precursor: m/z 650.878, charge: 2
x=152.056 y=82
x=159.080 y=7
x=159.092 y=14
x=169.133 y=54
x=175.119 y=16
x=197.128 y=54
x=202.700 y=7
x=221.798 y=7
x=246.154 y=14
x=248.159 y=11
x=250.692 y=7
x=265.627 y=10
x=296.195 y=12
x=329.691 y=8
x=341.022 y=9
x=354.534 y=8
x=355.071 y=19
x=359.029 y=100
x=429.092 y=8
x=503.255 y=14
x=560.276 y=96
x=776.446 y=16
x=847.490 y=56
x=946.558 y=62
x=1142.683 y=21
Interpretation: SAPVVASQLSLTK (0.90)
Modifications: none
Formula: C57H101N15O19
Explained intensity: 25%
Backbone bonds with an ion: 5 of 12
Protein: Telomere_reg-2 domain-containing protein (CELE_F55A12.5, O01756)
Position in protein: 295-307
Species: Caenorhabditis elegans
Observed mass: 1299.741 Da
Matched peaks:
y2+ 248.159
internal-PVV 296.195
y7+ 776.446
y8+ 847.490
y9+ 946.558
y11+ 1142.683

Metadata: Taxon: Caenorhabditis elegans. Recorded for this sample: material: whole worm lysate, RNA bait pulldown; time: gravid adult; medium: NGM plates with E. coli HB101. The sample was digested using trypsin. The instrument used was Q Exactive. Multiply charged fragments may be listed at their singly charged m/z, since the data were charge-deconvoluted.